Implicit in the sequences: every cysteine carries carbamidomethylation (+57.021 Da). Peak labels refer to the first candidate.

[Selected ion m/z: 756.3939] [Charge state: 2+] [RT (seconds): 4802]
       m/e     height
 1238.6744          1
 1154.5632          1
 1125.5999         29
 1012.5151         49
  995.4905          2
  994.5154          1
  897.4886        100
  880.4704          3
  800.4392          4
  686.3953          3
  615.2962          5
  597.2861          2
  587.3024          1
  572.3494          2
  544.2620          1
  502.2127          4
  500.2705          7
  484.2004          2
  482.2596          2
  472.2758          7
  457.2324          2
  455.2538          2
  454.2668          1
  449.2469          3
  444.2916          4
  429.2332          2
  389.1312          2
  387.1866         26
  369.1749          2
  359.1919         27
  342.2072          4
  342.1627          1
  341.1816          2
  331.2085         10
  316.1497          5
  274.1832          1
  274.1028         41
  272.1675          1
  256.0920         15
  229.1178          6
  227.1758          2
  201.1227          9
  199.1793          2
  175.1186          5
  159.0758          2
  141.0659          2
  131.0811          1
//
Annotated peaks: 897.4886 is y8 | 1012.5151 is y9 | 274.1028 is b3 | 1125.5999 is y10 | 359.1919 is a4 | 387.1866 is b4 | 256.0920 is b3-H2O | 331.2085 is y3 | 201.1227 is int. DI-CO | 472.2758 is a5 | 500.2705 is b5 | 229.1178 is int. DI | 175.1186 is y1 | 615.2962 is b6 | 316.1497 is int. SDI | 800.4392 is y7 | 444.2916 is y4 | 686.3953 is y6 | 449.2469 is y8^2 | 995.4905 is y9-NH3 | 141.0659 is b2-H2O | 482.2596 is b5-H2O | 159.0758 is b2 | 227.1758 is int. IL | 429.2332 is int. SDIL | 597.2861 is b6-H2O | 572.3494 is y5 | 199.1793 is int. IL-CO | 369.1749 is b4-H2O | 1238.6744 is y11 | 587.3024 is a6 | 274.1832 is y2 | 131.0811 is a2
Best candidate: ASDILDPNNQIGVR
P(correct): 99%
Calculated mass: 1510.7740 Da | Precursor error: -0.5 ppm | Bond coverage: 12 of 13 | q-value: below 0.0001 | Precursor neutral mass: 1510.773 Da

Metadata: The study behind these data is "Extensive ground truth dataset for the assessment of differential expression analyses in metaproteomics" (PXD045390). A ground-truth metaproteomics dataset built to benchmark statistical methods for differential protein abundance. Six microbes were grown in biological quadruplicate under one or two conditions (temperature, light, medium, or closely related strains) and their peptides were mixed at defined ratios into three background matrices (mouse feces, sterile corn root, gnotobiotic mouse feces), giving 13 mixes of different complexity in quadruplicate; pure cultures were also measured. Digestion was done with trypsin. Spectra from Orbitrap Exploris 480, fragmentation method HCD.